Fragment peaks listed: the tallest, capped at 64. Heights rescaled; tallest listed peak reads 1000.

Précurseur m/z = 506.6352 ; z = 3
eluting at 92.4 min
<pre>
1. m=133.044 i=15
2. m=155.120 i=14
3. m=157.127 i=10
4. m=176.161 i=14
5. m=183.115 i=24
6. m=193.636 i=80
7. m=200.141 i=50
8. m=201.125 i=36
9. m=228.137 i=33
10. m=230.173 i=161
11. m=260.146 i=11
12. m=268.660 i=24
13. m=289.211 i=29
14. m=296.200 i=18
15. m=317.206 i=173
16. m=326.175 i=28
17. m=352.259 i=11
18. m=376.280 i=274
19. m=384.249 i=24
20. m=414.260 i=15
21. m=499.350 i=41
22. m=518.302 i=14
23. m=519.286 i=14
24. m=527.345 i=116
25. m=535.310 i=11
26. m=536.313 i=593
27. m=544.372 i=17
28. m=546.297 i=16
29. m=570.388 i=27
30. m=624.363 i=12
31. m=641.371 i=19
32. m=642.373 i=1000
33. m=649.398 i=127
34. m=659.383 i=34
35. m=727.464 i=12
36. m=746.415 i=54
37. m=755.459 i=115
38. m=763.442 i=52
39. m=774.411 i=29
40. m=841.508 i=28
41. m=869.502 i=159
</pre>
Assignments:
| m/z | ion |
|---|---|
| 642.373 | b4 |
| 536.313 | y2 |
| 376.280 | y1 |
| 317.206 | b1 |
| 230.173 | cleaved tag |
| 869.502 | b6 |
| 649.398 | y3 |
| 527.345 | b3 |
| 755.459 | b5 |
| 746.415 | y4-NH3 |
| 763.442 | y4 |
| 200.141 | internal IN-CO |
| 499.350 | a3 |
| 228.137 | internal IN |
| 289.211 | a1 |
| 841.508 | a6 |
| 326.175 | internal PLD |
| 268.660 | y2++ |
| 133.044 | imm C(cam) |
| 414.260 | b2 |
| 519.286 | y2-NH3 |
| 518.302 | y2-H2O |
| 624.363 | b4-H2O |
| 727.464 | a5 |
| 260.146 | y2-NH3++ |
Rank 1: (tmt)-SPLDINIC(cam)K(tmt) - 99%
Modified residues: a TMT 6/10/11-plex tag on the N-terminus, carbamidomethylation on C8 and a TMT 6/10/11-plex tag on K9
Theoretical neutral mass: 1516.8689 Da
Mass error: +9.8 ppm
Matched intensity: 89%
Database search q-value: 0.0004
Protein match: CO dehydrogenase/acetyl-CoA synthase delta subunit, TIM barrel (Dhaf_2793, B8FX98)
Position in protein: 187-195
Organism: Desulfitobacterium hafniense
Neutral mass: 1516.884 Da
Order not fixed by the main ion series: none

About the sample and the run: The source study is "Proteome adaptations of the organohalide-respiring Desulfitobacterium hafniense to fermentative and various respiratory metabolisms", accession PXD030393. The biological material was derived from Desulfitobacterium hafniense DCB-2. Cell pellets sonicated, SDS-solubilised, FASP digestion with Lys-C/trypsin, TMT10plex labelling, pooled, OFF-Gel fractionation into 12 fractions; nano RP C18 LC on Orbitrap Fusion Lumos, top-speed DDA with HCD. Sample conditions: strain: DCB-2; material: cells; extract: OFF-Gel peptide fraction; fraction: 06. The digesting enzyme was trypsin. Spectra were acquired by HCD fragmentation; the instrument was Orbitrap Fusion Lumos.